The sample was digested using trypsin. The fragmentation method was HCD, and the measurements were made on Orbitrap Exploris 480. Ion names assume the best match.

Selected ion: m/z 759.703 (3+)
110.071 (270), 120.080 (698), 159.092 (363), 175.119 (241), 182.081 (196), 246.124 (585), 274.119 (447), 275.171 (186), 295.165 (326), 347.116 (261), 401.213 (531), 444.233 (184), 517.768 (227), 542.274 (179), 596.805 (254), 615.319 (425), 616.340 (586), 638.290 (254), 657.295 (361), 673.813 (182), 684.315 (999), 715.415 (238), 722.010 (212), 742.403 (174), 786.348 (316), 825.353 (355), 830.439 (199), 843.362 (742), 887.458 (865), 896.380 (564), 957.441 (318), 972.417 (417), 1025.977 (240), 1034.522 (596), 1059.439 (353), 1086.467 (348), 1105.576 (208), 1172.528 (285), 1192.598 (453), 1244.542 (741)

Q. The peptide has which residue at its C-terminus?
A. R, that is, arginine.

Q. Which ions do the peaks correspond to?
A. 175.12 y1 +R, 401.21 y3 +PE, 616.34 y5 +SK, 715.42 y6 +V, 830.44 y7 +D, 887.46 y8 +G, 444.23 y8^2+, 1034.52 y9 +F, 517.77 y9^2+, 1105.58 y10 +A, 1192.60 y11 +S, 596.81 y11^2+, 957.44 y17^2+, 1025.98 y18^2+ +H, 684.32 y18^3+, 722.01 y19^3+ +L, 825.35 b7, 972.42 b8 +F, 1172.53 b10 +LS, 110.07 H immonium, 120.08 F immonium

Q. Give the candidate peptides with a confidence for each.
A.
* ILHDDC[Carbamidomethyl]AFLSAFGDVSKPER | secure